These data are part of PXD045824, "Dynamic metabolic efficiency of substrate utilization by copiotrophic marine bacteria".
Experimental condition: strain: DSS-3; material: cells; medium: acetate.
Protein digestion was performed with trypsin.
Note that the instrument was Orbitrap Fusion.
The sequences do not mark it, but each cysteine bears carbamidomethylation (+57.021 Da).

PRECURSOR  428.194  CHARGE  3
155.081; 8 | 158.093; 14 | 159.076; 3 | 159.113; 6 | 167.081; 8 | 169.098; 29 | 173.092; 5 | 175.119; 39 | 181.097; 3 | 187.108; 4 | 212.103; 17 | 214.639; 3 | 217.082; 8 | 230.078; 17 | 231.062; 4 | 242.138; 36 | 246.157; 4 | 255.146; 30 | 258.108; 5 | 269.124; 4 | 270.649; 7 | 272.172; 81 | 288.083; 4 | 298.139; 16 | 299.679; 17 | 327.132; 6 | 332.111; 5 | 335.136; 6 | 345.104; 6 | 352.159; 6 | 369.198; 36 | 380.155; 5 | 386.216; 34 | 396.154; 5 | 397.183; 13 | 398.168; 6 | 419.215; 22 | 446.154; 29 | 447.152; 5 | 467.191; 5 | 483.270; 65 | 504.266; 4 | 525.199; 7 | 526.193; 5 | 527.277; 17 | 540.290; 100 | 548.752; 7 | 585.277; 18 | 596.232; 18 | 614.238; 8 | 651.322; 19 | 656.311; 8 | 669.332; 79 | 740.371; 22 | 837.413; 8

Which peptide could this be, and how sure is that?
GGDDTPAEGPNPR (confidence 99%)

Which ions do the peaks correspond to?
155.08	internal GP
158.09	y(1)-NH3
169.10	internal PA
175.12	y(1)
212.10	internal PN
217.08	internal DT
230.08	b(3)
231.06	internal DD
242.14	y(4)++
255.15	y(2)-NH3
258.11	internal AEG
269.12	internal GPN
270.65	y(5)++
272.17	y(2)
288.08	internal GDD
298.14	internal PAE
332.11	internal DDT
345.10	b(4)
386.22	y(3)
398.17	internal EGPN
419.22	y(8)++
446.15	b(5)
483.27	y(4)
525.20	b(6)-H2O
540.29	y(5)
596.23	b(7)-H2O
614.24	b(7)
651.32	y(6)-H2O
669.33	y(6)
740.37	y(7)

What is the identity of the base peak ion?
The ion y(5) accounts for m/z 540.290: the last 5 residues (GPNPR), charge 1+.

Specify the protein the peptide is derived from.
Twin-arginine translocation pathway signal sequence domain protein (SPO1860, Q5LSA8, Ruegeria pomeroyi), residues 453 to 465.

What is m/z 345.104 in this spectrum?
Peak m/z 345.104 -> b(4): the first 4 residues (GGDD), charge 1+.

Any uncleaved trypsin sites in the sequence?
No.